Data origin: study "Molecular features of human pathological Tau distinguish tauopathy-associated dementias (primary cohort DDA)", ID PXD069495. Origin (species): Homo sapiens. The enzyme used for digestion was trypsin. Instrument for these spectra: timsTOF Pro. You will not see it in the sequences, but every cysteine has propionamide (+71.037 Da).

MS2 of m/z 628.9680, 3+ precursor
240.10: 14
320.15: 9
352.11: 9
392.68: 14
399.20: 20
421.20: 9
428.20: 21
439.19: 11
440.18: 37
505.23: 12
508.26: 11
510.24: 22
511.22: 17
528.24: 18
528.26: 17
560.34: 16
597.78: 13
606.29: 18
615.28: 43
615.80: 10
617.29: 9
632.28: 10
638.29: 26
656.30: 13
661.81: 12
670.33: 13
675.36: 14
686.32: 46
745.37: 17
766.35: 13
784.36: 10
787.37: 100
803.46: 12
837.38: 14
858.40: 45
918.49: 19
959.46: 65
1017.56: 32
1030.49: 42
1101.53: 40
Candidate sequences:
1) QQEAAQQAATATASEHSR - very strong, 99%
Modified residues: none; Elemental formula: C74H121N27O31; Share of listed intensity explained: 66%; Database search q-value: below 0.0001; Protein match: Sodium channel protein type 1 subunit alpha (SCN1A, P35498); Protein's organism: Homo sapiens
Fragment annotation:
240.10: 14 none
320.15: 9 none
352.11: 9 none
392.68: 14 none
399.20: 20 none
421.20: 9 none
428.20: 21 none
439.19: 11 b4-H2O
440.18: 37 b4-NH3
505.23: 12 none
508.26: 11 none
510.24: 22 none
511.22: 17 b5-NH3
528.24: 18 b5
528.26: 17 y4
560.34: 16 none
597.78: 13 none
606.29: 18 y12-H2O++
615.28: 43 y5
615.80: 10 none
617.29: 9 none
632.28: 10 none
638.29: 26 b6-H2O
656.30: 13 b6
661.81: 12 none
670.33: 13 y13-H2O++
675.36: 14 none
686.32: 46 y6
745.37: 17 none
766.35: 13 b7-H2O
784.36: 10 b7
787.37: 100 y7
803.46: 12 none
837.38: 14 b8-H2O
858.40: 45 y8
918.49: 19 none
959.46: 65 y9
1017.56: 32 none
1030.49: 42 y10
1101.53: 40 y11